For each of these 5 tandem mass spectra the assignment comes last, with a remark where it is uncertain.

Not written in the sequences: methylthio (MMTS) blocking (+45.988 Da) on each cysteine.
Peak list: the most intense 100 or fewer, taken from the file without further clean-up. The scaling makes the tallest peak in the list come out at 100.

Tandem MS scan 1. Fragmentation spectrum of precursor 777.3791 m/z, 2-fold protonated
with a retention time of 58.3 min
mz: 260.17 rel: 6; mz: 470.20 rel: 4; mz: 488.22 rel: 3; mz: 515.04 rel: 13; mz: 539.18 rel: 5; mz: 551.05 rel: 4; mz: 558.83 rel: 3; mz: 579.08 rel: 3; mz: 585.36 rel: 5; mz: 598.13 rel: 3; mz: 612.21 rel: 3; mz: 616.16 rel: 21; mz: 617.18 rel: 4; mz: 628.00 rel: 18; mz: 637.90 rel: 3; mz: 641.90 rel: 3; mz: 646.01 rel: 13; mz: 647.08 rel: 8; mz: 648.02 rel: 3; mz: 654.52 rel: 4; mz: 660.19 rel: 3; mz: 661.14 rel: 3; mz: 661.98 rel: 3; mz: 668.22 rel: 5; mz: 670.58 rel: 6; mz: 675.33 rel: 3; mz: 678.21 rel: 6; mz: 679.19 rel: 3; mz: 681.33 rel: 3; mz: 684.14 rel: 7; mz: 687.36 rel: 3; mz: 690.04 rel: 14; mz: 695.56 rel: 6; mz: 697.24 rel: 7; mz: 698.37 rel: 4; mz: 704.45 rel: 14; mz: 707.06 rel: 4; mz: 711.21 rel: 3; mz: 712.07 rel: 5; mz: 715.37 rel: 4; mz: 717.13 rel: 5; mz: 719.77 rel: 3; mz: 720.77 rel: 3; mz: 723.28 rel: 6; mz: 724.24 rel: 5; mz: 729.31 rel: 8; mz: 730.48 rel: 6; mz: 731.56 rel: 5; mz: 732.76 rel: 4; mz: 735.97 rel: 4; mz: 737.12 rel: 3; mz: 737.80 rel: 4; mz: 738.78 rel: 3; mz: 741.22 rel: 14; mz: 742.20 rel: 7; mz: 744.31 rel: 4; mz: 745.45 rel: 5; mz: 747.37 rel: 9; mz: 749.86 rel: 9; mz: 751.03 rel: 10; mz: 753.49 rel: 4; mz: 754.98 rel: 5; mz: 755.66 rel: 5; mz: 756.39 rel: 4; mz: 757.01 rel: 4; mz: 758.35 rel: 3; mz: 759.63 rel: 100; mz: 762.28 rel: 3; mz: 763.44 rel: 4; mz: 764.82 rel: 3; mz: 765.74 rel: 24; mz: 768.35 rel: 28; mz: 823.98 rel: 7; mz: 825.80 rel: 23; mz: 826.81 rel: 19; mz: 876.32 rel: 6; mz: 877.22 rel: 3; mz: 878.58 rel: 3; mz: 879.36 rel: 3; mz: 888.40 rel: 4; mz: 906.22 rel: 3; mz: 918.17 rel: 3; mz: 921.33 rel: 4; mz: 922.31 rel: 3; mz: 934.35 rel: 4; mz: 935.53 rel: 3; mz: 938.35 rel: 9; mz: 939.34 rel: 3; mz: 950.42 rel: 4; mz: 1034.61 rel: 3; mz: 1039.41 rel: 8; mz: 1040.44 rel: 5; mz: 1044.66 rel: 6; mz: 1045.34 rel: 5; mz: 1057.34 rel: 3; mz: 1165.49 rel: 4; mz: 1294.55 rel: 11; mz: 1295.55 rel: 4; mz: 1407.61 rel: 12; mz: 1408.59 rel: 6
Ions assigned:
y2	260.17
y4-18	470.20
y4	488.22
b5	515.04
y5	616.16
y5 13C	617.18
b6-18	660.19
b6	678.21
b6 13C	679.19
b12^2	704.45
y6	729.31
precursor-18^2	768.35
y7	876.32
y7 13C	877.22
b8-17	921.33
b8-17 13C	922.31
b8	938.35
b8 13C	939.34
y8	1039.41
y8 13C	1040.44
b10	1165.49
b11	1294.55
b11 13C	1295.55
b12	1407.61
b12 13C	1408.59
Interpretation: DVDNAYM(ox)IKVELQ
Est. probability: 0.99
Chemical formula: C67H108N16O24S
Calculated monoisotopic mass: 1552.7443 Da
Precursor neutral mass: 1552.744 Da
Cleavage: one end was not made by the enzyme

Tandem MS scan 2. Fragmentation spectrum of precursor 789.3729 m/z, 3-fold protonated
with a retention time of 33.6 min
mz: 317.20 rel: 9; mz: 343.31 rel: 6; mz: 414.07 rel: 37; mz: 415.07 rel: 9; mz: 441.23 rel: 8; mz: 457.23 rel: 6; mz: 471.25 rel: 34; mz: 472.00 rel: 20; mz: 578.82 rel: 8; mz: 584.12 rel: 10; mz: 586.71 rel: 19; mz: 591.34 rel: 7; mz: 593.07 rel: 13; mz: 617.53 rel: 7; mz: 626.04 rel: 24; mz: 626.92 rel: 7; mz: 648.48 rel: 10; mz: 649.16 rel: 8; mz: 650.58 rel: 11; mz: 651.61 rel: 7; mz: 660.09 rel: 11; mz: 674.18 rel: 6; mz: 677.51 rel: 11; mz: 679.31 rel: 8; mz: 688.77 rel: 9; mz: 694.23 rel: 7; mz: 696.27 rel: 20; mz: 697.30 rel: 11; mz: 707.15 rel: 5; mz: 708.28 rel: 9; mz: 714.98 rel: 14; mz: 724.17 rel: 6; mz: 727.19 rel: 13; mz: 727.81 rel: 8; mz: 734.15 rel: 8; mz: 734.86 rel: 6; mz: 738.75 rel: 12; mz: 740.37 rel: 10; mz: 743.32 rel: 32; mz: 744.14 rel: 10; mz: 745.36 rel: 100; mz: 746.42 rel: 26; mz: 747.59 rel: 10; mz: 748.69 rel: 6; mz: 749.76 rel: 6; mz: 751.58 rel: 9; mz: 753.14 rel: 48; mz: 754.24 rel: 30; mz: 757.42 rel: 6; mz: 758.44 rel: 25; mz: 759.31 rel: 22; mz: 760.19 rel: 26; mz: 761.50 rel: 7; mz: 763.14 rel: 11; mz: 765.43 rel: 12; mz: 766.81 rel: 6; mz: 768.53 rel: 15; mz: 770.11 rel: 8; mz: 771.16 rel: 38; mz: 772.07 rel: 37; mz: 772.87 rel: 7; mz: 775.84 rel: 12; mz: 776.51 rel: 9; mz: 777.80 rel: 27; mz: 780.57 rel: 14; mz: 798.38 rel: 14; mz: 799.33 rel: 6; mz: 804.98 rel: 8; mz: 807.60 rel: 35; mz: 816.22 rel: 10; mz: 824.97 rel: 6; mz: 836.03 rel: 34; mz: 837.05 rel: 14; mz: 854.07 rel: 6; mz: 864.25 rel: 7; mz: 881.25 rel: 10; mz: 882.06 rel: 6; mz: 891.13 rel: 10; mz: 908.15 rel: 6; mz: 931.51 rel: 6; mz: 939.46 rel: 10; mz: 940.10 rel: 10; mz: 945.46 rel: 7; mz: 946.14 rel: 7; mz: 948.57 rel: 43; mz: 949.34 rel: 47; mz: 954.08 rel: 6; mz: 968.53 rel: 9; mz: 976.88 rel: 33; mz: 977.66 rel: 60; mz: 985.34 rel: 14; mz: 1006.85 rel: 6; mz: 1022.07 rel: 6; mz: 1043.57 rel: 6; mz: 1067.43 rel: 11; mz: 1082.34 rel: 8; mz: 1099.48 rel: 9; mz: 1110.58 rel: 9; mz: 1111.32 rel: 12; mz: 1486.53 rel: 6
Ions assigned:
y3	317.20
y4	414.07
y4 13C	415.07
y9^2	441.23
b9^2	457.23
y5	471.25
b12^2	593.07
y13^2	648.48
b13^2	650.58
b6	660.09
y7-17 or b14^2	679.31
y7	696.27
y7 13C	697.30
y15^2	727.19
b15^2	743.32
y8	753.14
y8 13C	754.24
y16-18^2	766.81
y16^2	775.84
b16-18^2 or b8-18	798.38
b16^2	807.60
b8	816.22
b17^2	836.03
y18^2	854.07
y9-17	864.25
y9	881.25
y9 13C	882.06
b19-18^2	939.46
b19^2	948.57
b20^2	976.88
y11	1067.43
b22^2	1082.34
b23^2	1110.58
Interpretation: RGEP(ox)GM(ox)VGPTGLDGEQGPQGPP(ox)GK
Est. probability: 0.70
Precursor neutral mass: 2365.097 Da

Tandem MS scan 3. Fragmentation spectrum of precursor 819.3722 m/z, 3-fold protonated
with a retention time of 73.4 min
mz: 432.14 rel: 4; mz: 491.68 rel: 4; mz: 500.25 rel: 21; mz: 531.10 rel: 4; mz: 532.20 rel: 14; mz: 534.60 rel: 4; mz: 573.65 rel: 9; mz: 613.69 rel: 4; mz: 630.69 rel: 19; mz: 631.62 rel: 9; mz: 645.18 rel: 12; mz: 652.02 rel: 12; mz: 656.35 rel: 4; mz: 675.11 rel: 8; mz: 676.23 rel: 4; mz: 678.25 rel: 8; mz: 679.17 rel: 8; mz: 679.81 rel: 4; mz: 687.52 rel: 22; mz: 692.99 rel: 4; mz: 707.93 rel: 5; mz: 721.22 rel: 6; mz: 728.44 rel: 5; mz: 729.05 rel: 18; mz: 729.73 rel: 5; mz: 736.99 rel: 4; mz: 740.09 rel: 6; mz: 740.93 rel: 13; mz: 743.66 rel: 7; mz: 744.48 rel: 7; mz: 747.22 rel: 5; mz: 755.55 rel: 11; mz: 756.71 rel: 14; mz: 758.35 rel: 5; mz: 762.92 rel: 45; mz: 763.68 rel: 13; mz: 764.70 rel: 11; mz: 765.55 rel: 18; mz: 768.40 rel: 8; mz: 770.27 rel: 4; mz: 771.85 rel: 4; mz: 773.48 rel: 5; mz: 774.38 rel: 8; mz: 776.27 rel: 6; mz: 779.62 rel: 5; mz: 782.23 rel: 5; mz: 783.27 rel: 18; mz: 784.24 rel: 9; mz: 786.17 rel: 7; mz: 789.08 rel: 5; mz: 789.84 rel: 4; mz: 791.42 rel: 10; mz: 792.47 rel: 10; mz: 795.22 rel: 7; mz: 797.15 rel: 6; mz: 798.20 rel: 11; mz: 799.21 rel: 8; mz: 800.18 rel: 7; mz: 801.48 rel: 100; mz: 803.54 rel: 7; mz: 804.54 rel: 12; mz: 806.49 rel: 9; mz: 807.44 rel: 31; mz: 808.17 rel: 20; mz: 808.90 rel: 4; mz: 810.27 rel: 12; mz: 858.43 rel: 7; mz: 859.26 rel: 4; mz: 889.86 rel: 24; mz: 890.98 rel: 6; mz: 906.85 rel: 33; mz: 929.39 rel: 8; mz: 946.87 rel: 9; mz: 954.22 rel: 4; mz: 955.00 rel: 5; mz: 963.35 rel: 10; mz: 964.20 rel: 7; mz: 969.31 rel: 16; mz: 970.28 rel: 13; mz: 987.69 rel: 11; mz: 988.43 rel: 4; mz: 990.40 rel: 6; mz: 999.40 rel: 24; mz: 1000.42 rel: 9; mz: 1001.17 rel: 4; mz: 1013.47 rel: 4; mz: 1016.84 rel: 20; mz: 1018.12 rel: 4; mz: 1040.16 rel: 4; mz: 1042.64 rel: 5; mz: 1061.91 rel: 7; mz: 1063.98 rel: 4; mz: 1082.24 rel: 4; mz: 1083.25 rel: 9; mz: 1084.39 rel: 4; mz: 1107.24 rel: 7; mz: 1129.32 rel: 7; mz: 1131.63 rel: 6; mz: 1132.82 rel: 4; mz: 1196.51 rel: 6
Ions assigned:
y8^2	500.25
b5	531.10
y10^2	630.69
b6	678.25
y11^2	687.52
y14^2	889.86
y15^2	963.35
y8	999.40
y8 13C	1000.42
b10	1196.51
Interpretation: DQQ(deam)SAFYEILNM(ox)PNLNEEQR
Est. probability: 0.50
Other candidates: DQ(deam)QSAFYEILNM(ox)PNLNEEQR, probability 0.45
Too few site-determining ions to place the modification firmly.
Precursor neutral mass: 2455.095 Da

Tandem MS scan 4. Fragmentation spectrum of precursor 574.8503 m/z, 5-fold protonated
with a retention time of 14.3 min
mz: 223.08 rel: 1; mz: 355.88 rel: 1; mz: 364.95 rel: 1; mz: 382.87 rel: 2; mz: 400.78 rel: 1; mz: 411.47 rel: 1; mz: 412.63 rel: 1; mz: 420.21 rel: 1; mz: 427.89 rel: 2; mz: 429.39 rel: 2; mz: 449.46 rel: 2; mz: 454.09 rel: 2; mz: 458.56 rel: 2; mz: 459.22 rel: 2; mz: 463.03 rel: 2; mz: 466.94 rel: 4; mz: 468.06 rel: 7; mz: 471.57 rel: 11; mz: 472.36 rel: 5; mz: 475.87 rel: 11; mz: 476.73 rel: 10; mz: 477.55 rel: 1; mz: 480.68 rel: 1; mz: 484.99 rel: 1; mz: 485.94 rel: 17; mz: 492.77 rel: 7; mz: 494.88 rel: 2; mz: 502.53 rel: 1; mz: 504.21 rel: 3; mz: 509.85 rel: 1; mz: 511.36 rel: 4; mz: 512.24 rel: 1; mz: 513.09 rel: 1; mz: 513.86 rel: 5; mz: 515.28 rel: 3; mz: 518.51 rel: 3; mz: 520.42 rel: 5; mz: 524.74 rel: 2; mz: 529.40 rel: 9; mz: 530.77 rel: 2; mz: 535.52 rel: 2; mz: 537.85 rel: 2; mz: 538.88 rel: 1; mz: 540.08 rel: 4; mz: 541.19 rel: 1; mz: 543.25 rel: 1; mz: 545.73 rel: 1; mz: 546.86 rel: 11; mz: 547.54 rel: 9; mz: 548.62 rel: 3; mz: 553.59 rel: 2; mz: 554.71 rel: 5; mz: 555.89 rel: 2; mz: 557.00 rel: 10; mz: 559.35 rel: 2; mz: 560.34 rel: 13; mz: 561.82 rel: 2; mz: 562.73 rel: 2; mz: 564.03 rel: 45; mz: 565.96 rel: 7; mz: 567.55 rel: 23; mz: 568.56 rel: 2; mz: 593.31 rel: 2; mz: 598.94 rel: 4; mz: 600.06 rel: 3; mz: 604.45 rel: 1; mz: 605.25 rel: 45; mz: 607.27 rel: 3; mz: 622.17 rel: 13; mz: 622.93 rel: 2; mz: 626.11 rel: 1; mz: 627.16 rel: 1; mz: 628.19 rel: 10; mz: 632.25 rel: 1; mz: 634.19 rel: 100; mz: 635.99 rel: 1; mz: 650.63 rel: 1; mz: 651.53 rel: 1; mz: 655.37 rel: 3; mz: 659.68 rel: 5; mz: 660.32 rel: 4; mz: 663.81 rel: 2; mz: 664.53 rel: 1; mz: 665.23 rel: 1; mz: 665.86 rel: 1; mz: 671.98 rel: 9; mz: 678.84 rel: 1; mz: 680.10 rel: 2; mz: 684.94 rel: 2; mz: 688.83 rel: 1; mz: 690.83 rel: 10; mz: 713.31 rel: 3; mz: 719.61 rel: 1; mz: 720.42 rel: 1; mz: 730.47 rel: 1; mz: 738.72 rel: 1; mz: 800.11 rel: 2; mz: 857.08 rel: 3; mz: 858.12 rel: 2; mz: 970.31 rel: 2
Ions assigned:
b9^2	429.39
b10^2	485.94
b11^2	529.40
b12-18^2	564.03
y18^3	605.25
y19^3	634.19
y20^3	671.98
y21^3	690.83
b7	713.31
Interpretation: SEQHGSSSGLSSSYGQHGSGSHQSSGHGR picked at isotope +1
Est. probability: 0.85
Chemical formula: C112H169N43O47
Calculated monoisotopic mass: 2868.2156 Da
Precursor neutral mass: 2869.215 Da (M+1 peak)

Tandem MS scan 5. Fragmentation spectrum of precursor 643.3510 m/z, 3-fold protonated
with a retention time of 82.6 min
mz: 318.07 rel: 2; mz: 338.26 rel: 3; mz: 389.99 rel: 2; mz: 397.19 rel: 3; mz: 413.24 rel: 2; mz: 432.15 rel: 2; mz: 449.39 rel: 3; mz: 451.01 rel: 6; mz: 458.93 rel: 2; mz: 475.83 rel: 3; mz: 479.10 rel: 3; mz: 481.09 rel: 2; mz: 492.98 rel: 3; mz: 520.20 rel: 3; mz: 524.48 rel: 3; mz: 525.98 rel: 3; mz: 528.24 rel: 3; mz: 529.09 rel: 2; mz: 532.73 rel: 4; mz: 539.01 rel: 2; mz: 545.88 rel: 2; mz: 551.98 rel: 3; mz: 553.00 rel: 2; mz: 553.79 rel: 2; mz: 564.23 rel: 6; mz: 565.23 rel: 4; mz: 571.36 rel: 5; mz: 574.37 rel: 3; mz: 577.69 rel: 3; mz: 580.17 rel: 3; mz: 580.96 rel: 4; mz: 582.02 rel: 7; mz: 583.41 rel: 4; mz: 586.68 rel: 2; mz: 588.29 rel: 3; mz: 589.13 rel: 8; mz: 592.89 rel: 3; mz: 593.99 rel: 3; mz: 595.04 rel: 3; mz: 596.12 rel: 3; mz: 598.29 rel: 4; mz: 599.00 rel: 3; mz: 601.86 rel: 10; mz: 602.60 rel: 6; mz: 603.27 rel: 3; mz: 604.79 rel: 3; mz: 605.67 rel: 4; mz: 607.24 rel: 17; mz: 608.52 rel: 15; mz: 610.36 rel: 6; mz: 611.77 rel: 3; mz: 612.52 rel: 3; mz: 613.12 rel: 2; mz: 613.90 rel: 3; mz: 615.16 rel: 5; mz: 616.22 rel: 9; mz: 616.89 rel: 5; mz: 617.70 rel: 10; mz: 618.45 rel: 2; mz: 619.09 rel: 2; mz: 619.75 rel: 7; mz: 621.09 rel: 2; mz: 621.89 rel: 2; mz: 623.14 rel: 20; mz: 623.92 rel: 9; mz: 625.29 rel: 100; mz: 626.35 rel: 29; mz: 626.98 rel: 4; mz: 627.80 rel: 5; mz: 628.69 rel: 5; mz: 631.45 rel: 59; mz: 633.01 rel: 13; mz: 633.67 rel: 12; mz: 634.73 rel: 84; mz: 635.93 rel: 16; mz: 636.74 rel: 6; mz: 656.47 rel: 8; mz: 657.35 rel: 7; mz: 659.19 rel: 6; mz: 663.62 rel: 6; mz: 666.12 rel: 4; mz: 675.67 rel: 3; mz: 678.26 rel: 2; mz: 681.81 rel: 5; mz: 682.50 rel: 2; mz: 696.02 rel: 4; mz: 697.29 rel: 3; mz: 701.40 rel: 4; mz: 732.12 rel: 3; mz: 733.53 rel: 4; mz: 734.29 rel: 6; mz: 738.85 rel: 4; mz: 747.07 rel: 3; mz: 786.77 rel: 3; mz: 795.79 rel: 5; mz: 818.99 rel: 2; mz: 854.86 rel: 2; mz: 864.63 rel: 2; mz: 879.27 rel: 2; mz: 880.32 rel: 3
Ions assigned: no assignments
Interpretation: unassigned
Precursor neutral mass: 1927.031 Da

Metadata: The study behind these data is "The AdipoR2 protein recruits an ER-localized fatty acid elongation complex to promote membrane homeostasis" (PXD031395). The study covers Caenorhabditis elegans and Homo sapiens. Experimental condition: material: whole worms; genotype: HA::PAQR-2 (endogenous tag); extract: anti-HA immunoprecipitate; method: Orbitrap Fusion, CID ion trap. The proteins had been digested by trypsin. Fragmentation was carried out by CID. Fragment m/z values are accurate only to about 0.5.